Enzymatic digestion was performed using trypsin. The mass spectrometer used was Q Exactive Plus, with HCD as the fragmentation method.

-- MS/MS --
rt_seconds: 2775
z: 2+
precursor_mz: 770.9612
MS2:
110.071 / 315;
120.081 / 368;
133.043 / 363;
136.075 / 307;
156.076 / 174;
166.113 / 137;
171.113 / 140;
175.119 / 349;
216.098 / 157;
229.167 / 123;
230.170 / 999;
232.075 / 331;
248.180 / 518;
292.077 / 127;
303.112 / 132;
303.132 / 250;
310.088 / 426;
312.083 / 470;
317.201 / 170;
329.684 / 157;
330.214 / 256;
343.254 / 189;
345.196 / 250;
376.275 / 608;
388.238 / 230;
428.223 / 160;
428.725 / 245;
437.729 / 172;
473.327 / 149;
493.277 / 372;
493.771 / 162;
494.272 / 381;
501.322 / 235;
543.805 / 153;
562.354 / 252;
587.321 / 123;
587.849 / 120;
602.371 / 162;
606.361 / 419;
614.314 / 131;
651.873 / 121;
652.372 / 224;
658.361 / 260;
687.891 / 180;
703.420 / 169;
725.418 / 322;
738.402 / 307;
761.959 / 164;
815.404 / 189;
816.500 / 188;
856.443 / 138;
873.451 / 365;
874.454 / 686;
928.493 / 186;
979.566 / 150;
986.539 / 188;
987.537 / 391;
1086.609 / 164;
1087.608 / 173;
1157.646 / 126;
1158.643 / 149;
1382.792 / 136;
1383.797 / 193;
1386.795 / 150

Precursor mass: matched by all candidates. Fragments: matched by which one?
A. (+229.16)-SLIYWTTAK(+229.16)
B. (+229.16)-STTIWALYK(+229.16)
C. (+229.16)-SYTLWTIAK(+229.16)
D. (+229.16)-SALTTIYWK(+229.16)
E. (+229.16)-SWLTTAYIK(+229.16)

Select D ((+229.16)-SALTTIYWK(+229.16)). Matched ions (b and y): 2 for A, 2 for B, 2 for C, 10 for D and 2 for E.

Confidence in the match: 0.99
Annotation: Imm-Y = 136.075, whole tag = 230.170, b1 = 317.201, y1 = 376.275, b2 = 388.238, a3 = 473.327, b3 = 501.322, y2 = 562.354, b4 = 602.371, b5 = 703.420, y3 = 725.418, precursor-H2O++ = 761.959, b6 = 816.500, b7 = 979.566